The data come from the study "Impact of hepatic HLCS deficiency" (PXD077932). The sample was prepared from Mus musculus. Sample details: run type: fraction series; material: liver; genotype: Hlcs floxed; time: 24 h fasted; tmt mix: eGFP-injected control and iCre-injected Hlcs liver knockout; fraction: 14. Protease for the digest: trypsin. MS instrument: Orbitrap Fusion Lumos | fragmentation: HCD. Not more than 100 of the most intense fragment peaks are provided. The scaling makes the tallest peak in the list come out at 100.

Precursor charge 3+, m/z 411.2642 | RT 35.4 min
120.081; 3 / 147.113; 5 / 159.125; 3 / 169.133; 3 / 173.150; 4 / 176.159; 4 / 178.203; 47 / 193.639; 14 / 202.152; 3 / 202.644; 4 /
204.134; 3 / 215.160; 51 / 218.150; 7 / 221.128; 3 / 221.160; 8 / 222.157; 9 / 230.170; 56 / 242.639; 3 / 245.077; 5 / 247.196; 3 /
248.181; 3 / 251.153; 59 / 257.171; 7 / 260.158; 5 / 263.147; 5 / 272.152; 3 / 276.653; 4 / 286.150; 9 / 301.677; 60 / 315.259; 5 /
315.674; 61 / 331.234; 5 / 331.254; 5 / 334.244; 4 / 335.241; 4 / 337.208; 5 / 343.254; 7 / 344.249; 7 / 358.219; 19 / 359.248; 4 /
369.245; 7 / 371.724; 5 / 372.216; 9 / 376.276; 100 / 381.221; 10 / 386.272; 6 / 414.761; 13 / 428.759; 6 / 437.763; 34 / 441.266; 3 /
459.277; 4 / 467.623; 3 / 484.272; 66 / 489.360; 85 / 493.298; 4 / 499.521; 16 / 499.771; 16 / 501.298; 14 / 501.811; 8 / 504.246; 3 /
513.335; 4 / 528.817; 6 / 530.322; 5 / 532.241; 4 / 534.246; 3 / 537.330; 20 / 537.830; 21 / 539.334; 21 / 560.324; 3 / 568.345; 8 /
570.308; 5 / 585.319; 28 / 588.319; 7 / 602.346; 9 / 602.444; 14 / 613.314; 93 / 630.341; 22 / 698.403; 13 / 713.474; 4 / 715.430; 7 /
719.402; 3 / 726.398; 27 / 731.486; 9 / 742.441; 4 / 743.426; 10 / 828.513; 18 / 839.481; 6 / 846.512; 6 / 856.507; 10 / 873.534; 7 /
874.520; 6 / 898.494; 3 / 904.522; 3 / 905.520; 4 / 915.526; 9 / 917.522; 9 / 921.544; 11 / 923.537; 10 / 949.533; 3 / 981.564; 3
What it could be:
- (+229.16)-NTQGILK(+229.16), 0.70
Measured neutral mass: 1230.771 Da
Peaks accounted for: 230.17: tag ion, 359.25: y1-NH3+, 376.28: y1+, 489.36: y2+, 602.35: a4+, 602.44: y3+, 613.31: b4-NH3+, 630.34: b4+, 715.43: a5+, 726.40: b5-NH3+, 743.43: b5+, 828.51: a6+, 839.48: b6-NH3+, 856.51: b6+